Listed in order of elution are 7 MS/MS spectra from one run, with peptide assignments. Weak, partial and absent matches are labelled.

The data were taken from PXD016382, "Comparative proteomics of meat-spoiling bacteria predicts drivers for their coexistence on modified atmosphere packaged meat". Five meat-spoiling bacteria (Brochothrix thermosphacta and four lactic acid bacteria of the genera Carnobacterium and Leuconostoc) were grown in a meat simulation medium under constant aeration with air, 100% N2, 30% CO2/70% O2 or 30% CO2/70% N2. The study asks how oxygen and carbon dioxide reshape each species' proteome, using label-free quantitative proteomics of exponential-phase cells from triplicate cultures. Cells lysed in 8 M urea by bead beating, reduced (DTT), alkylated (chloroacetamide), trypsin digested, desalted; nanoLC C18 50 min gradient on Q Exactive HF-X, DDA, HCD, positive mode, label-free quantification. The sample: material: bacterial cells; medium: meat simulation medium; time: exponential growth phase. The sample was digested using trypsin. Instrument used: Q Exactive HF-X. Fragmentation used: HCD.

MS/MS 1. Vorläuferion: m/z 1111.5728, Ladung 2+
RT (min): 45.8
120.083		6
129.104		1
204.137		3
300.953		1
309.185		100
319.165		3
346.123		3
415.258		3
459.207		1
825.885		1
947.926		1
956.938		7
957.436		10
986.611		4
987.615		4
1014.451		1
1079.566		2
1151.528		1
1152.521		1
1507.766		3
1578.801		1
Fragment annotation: 1578.801 y14+, 346.123 b3+, 459.207 b4+, 129.104 y1-H2O+, 1151.528 y10-NH3+, 1152.521 y10-NH3+ 13C
First choice: C(cam)NALGKPVITATQM(ox)LDSMQK
Conf.: doubtful
Alternative assignments: C(cam)NALGKPVITATQMLDSM(ox)QK [doubtful]

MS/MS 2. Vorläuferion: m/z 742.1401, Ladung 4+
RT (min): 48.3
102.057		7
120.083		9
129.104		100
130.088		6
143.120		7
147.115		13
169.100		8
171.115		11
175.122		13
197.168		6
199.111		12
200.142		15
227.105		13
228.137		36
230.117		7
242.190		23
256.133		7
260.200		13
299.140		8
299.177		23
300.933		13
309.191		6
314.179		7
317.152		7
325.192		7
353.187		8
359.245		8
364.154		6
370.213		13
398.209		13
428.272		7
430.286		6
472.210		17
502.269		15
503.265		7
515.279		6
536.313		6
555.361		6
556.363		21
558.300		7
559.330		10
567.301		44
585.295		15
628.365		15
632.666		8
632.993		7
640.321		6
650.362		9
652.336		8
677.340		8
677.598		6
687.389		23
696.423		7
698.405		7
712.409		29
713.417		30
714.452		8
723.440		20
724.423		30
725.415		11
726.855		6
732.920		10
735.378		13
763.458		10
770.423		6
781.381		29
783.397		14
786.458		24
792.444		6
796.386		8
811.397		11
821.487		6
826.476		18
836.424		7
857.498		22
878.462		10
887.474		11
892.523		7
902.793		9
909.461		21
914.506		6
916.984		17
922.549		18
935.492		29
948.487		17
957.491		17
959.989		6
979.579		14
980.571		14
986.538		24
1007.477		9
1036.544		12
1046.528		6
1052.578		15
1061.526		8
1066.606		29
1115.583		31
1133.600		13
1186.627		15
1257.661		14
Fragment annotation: 147.115 y1+, 260.200 y2+, 536.313 y4+, 650.362 y5+, 763.458 y6+, 878.462 y7+, 935.492 y8+, 1036.544 y9+, 1133.600 y10+, 567.301 y10++, 796.386 y14++, 957.491 y17++, 242.190 b2+, 826.476 b8+, 1052.578 b10+, 916.984 b17++, 902.793 b25+++, 129.104 y1-H2O+, 130.088 y1-NH3+, 1115.583 y10-H2O+, 558.300 y10-H2O++, 948.487 y17-H2O++, 1061.526 y19-H2O++, 256.133 int. PAS, 472.210 int. PASTD, 585.295 int. PASTDL, 652.336 int. PPKEAE, 102.057 Imm-E, 120.083 Imm-F
First choice: LKPASTDLPEPPKEAEEPTGDLNFEIK
Conf.: fairly confident
Apparently also in the isolation window: LNAAEEAVQEAAIR, 2+, precursor 742.90. Ions: 175.122 y1+, 228.137 b2+, 299.177 b3+, 359.245 y3+, 370.213 b4+, 430.286 y4+, 559.330 y5+, 687.389 y6+, 786.458 y7+, 857.498 y8+, 986.538 y9+, 1186.627 y11+, 1257.661 y12+

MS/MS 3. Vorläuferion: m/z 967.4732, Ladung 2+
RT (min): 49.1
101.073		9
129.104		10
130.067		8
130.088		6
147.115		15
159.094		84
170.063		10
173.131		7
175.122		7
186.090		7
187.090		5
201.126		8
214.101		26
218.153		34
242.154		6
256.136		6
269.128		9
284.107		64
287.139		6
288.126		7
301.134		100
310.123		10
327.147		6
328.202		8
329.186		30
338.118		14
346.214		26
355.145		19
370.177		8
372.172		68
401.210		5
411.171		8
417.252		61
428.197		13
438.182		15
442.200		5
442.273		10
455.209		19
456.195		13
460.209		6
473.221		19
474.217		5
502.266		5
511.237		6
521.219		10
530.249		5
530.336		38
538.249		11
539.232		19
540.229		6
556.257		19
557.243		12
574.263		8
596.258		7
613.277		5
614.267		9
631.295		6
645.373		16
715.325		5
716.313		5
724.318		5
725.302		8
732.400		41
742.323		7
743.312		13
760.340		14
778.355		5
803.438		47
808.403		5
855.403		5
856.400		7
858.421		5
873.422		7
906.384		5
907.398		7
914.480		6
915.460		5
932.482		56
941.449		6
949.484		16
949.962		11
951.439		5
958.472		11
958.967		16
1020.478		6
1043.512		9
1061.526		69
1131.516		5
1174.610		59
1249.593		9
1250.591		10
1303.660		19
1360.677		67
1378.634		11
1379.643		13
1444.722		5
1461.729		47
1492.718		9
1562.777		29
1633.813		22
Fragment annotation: 147.115 y1+, 218.153 y2+, 346.214 y3+, 417.252 y4+, 530.336 y5+, 732.400 y7+, 803.438 y8+, 932.482 y9+, 1061.526 y10+, 1174.610 y11+, 1303.660 y12+, 1360.677 y13+, 1461.729 y14+, 1562.777 y15+, 1633.813 y16+, 301.134 b2+, 372.172 b3+, 473.221 b4+, 631.295 b6+, 760.340 b7+, 873.422 b8+, 1131.516 b10+, 129.104 y1-H2O+, 130.088 y1-NH3+, 201.126 y2-NH3+, 328.202 y3-H2O+, 329.186 y3-NH3+, 915.460 y9-NH3+, 1043.512 y10-H2O+, 808.403 y16-H2O++, 284.107 b2-NH3+, 355.145 b3-NH3+, 455.209 b4-H2O+, 456.195 b4-NH3+, 556.257 b5-H2O+, 557.243 b5-NH3+, 613.277 b6-H2O+, 614.267 b6-NH3+, 742.323 b7-H2O+, 743.312 b7-NH3+, 856.400 b8-NH3+, 958.472 precursor-H2O++, 958.967 precursor-NH3++, 186.090 int. NA, 269.128 int. NAT-H2O, 287.139 int. NAT, 401.210 int. TGEL, 101.073 Imm-Q, 159.094 Imm-W
First choice: WNATTGELEEASDIAQAK
Conf.: confident

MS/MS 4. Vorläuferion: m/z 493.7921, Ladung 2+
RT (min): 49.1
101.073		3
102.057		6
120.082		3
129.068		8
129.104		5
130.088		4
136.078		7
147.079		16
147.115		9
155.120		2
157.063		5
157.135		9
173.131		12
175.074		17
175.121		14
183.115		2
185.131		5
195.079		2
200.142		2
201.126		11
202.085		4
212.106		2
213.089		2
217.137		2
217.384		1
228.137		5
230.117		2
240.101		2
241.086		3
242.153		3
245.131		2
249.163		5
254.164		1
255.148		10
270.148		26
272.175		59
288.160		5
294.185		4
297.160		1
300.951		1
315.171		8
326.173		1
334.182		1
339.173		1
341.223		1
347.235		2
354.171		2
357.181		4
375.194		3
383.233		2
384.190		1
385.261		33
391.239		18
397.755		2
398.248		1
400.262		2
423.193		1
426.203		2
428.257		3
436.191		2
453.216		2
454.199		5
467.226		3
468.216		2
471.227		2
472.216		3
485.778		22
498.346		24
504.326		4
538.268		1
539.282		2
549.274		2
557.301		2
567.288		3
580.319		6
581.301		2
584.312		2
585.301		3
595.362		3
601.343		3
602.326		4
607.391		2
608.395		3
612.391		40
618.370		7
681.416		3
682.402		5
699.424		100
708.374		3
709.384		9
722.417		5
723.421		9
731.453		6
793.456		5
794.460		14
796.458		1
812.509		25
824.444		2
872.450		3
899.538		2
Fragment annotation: 175.121 y1+, 272.175 y2+, 385.261 y3+, 498.346 y4+, 612.391 y5+, 699.424 y6+, 812.509 y7+, 899.538 y8+, 175.074 b2+, 288.160 b3+, 375.194 b4+, 602.326 b6+, 254.164 y2-H2O+, 255.148 y2-NH3+, 595.362 y5-NH3+, 681.416 y6-H2O+, 682.402 y6-NH3+, 397.755 y7-H2O++, 398.248 y7-NH3++, 157.063 b2-H2O+, 270.148 b3-H2O+, 357.181 b4-H2O+, 471.227 b5-H2O+, 584.312 b6-H2O+, 585.301 b6-NH3+, 147.079 a2+, 173.131 int. SL-CO, 183.115 int. SL-H2O, 200.142 int. NL-CO, 201.126 int. SL, 202.085 int. SN, 228.137 int. NL, 297.160 int. LSN-H2O, 315.171 int. LSN, 341.223 int. NLI, 428.257 int. LSNL
First choice: SSLSNLIPR
Conf.: confident
Apparently also in the isolation window: QEINLPFK, 2+, precursor 494.78. Ions: 147.115 y1+, 294.185 y2+, 391.239 y3+, 504.326 y4+, 618.370 y5+, 731.453 y6+

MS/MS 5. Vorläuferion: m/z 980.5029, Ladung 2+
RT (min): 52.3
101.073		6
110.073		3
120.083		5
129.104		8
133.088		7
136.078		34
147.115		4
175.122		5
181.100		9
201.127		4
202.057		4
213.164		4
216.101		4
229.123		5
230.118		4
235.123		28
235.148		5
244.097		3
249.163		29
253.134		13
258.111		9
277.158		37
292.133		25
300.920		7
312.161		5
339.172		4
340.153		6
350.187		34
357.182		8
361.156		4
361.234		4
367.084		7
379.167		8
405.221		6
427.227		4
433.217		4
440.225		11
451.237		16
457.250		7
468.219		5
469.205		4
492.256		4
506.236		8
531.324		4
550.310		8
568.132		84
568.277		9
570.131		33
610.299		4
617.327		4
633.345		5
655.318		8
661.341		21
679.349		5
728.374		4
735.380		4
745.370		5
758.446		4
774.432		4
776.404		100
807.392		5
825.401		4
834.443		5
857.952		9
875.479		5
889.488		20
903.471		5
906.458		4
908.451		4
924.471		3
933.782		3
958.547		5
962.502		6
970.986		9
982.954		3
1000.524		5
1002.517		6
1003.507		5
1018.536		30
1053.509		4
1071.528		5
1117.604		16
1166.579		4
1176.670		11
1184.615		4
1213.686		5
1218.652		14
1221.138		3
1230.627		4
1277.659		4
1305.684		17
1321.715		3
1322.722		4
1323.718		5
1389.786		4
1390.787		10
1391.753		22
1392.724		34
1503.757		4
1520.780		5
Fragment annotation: 253.134 y2+, 350.187 y3+, 451.237 y4+, 550.310 y5+, 679.349 y6+, 776.404 y7+, 889.488 y8+, 1018.536 y9+, 1117.604 y10+, 1218.652 y11+, 1305.684 y12+, 1392.724 y13+, 1520.780 y14+, 277.158 b2+, 440.225 b3+, 655.318 b5+, 235.123 y2-H2O+, 661.341 y6-H2O+, 1000.524 y9-H2O+, 1503.757 y14-NH3+, 1053.509 b9-H2O+, 1166.579 b10-H2O+, 249.163 a2+, 201.127 int. TV, 216.101 int. QS, 229.123 int. VE, 292.133 int. YQ, 361.156 int. YQS-H2O, 379.167 int. YQS, 405.221 int. LYQ, 427.227 int. PEVT, 101.073 Imm-Q, 110.073 Imm-H, 136.078 Imm-Y
First choice: YLYQSSTVEIPEVTPHP
Conf.: confident

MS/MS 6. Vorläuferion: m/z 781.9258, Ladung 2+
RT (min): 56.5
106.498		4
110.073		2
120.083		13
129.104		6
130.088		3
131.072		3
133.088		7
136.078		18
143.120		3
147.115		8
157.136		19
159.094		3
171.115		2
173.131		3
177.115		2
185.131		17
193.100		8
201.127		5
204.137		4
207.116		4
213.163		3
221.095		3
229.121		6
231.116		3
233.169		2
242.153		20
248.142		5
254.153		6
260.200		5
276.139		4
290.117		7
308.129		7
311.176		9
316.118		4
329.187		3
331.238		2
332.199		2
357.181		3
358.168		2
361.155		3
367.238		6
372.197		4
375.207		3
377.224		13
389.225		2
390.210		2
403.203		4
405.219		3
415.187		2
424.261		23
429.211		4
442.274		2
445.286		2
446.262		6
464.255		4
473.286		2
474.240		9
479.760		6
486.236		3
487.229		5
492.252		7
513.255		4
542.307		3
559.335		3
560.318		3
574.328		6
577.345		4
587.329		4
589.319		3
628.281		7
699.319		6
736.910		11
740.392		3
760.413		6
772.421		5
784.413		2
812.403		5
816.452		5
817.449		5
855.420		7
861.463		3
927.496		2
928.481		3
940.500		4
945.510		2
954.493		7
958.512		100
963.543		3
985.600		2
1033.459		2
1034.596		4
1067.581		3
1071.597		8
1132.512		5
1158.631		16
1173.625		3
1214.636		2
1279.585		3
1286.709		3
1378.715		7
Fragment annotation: 147.115 y1+, 260.200 y2+, 331.238 y3+, 446.262 y4+, 574.328 y5+, 760.413 y6+, 861.463 y7+, 958.512 y8+, 479.760 y8++, 1071.597 y9+, 1158.631 y10+, 1378.715 y12+, 185.131 b2+, 242.153 b3+, 405.219 b4+, 492.252 b5+, 129.104 y1-H2O+, 130.088 y1-NH3+, 940.500 y8-H2O+, 474.240 b5-H2O+, 587.329 b6-H2O+, 157.136 a2+, 377.224 a4+, 464.255 a5+, 143.120 int. LG-CO, 171.115 int. LG, 173.131 int. SI-CO, 193.100 int. GY-CO, 201.127 int. SI, 221.095 int. GY, 290.117 int. GYS-H2O, 308.129 int. GYS, 513.255 int. PTWQ, 628.281 int. PTWQD, 699.319 int. PTWQDA, 136.078 Imm-Y, 159.094 Imm-W
First choice: ALGYSIPTWQDALK
Conf.: confident
Apparently also in the isolation window: QFIDLQGGLWAQGK, 2+, precursor 780.92. Ions: 204.137 y2+, 276.139 b2+, 332.199 y3+, 389.225 b3+, 589.319 y5+, 816.452 y8+

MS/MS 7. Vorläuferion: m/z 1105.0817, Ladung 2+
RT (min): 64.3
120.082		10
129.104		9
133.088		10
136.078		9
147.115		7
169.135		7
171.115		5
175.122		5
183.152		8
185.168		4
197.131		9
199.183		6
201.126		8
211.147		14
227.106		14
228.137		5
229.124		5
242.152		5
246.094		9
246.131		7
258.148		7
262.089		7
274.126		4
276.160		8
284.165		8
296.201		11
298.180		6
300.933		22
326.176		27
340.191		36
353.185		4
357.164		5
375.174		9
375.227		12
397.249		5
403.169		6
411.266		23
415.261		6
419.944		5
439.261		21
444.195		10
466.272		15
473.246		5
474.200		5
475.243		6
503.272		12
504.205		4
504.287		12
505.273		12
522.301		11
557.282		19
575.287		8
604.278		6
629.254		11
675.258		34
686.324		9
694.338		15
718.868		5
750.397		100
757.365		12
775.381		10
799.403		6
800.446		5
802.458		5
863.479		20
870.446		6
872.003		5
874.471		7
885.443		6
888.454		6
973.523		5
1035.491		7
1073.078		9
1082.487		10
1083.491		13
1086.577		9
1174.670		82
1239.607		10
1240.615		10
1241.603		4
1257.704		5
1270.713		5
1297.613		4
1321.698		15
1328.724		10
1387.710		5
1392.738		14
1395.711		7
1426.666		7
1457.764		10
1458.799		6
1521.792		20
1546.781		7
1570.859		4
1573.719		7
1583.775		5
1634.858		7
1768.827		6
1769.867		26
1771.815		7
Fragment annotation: 147.115 y1+, 276.160 y2+, 375.227 y3+, 522.301 y4+, 750.397 y6+, 863.479 y7+, 1174.670 y10+, 1321.698 y11+, 1392.738 y12+, 1521.792 y13+, 1634.858 y14+, 201.126 b2+, 415.261 b4+, 575.287 b5+, 888.454 b8+, 1035.491 b9+, 129.104 y1-H2O+, 258.148 y2-H2O+, 504.287 y4-H2O+, 505.273 y4-NH3+, 1257.704 y11-CH4SO+, 296.201 b3-H2O+, 397.249 b4-H2O+, 557.282 b5-H2O+, 799.403 b7-H2O+, 870.446 b8-H2O+, 1073.078 precursor-CH4SO++, 357.164 int. ITC(cam)-H2O, 375.174 int. ITC(cam), 403.169 int. C(cam)IE, 475.243 int. PMFV, 120.082 Imm-F
First choice: ISITC(cam)IEAM(ox)PTLLPMFVEK
Conf.: confident